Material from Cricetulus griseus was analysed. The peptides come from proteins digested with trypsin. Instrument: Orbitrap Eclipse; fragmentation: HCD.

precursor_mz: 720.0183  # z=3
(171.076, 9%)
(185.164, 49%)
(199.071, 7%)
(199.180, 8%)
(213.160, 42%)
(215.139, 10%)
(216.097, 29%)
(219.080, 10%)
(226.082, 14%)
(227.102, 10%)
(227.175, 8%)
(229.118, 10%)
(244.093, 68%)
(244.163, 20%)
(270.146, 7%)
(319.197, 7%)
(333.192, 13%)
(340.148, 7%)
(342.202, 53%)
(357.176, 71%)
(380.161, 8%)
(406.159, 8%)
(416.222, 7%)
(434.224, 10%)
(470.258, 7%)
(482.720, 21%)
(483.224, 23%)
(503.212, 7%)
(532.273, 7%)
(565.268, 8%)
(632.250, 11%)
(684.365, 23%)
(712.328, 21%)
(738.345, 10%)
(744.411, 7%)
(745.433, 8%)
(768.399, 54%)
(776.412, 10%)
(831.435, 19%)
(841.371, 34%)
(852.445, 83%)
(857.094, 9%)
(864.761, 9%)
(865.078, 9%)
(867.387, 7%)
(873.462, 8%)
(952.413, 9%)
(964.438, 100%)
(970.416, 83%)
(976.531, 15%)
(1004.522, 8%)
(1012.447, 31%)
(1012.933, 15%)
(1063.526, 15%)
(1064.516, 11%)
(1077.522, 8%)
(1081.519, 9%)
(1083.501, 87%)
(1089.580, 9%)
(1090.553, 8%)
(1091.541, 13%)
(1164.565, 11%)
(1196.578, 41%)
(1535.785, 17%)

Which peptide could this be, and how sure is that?
NKQELAFYSLPEFEEWK (near certain, 99%)

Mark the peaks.
333.192 = y2 | 738.345 = y5 | 867.387 = y6 | 964.438 = y7 | 482.720 = y7^2+ | 1077.522 = y8 | 1164.565 = y9 | 684.365 = b6 | 831.435 = b7 | 416.222 = b7^2+ | 1081.519 = b9 | 483.224 = b4-NH3 | 1063.526 = b9-H2O | 406.159 = int EFE | 503.212 = int PEFE
Likely co-fragmented peptide: NELLEEFMDTAK, charge 2, m/z 720.34; its peaks: 244.093 = b2 | 319.197 = y3 | 357.176 = b3 | 434.224 = y4 | 470.258 = b4 | 565.268 = y5 | 712.328 = y6 | 841.371 = y7 | 970.416 = y8 | 1083.501 = y9 | 1196.578 = y10